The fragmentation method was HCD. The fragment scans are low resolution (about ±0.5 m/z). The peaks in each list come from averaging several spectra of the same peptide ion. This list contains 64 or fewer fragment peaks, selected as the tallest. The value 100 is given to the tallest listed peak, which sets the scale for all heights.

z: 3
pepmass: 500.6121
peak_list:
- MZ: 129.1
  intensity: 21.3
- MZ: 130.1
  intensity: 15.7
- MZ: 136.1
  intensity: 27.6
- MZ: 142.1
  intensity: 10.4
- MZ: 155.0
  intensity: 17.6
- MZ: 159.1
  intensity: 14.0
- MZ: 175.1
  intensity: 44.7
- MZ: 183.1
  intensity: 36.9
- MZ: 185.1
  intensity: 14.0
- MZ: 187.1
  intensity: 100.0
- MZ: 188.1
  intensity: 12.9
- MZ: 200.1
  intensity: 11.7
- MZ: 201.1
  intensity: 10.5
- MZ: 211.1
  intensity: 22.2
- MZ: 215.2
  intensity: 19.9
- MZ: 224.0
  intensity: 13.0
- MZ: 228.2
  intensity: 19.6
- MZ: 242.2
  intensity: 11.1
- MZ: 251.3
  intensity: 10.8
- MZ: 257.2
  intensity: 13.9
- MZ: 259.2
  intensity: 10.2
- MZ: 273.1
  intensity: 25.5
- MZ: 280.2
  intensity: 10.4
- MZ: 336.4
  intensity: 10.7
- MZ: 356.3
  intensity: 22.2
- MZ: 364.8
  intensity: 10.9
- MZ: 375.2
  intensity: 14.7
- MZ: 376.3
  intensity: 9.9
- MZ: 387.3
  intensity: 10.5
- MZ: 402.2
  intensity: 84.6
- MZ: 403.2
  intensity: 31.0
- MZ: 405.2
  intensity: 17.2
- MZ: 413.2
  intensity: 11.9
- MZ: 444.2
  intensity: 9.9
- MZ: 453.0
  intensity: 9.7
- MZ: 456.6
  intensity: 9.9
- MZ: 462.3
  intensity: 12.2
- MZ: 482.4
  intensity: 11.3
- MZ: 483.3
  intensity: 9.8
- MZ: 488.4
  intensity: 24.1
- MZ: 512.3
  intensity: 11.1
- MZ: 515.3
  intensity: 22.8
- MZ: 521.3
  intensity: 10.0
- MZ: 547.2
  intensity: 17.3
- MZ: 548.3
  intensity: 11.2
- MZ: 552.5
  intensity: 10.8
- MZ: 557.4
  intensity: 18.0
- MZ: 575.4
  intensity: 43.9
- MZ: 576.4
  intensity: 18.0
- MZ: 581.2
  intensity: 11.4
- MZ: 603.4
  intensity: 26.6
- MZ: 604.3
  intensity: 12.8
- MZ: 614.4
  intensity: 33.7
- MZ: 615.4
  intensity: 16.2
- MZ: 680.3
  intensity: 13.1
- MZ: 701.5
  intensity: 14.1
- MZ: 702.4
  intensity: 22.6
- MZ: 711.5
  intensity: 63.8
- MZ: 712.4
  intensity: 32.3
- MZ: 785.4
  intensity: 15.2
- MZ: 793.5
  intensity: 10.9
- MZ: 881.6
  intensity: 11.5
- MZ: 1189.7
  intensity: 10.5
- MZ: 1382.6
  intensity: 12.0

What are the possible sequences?
DVPGSYGLPLVGAVR (confidence 99%)

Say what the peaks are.
136.1  Y immonium
175.1  y1
187.1  a2
215.2  b2
251.3  y5++
257.2  y2-NH3
356.3  y7++
402.2  y4
403.2  y4 isotope
413.2  y8++
444.2  b9++
557.4  y11-H2O++
614.4  y6
615.4  y6 isotope
711.5  y7
712.4  y7 isotope
881.6  y9

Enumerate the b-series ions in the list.
b2 and b9.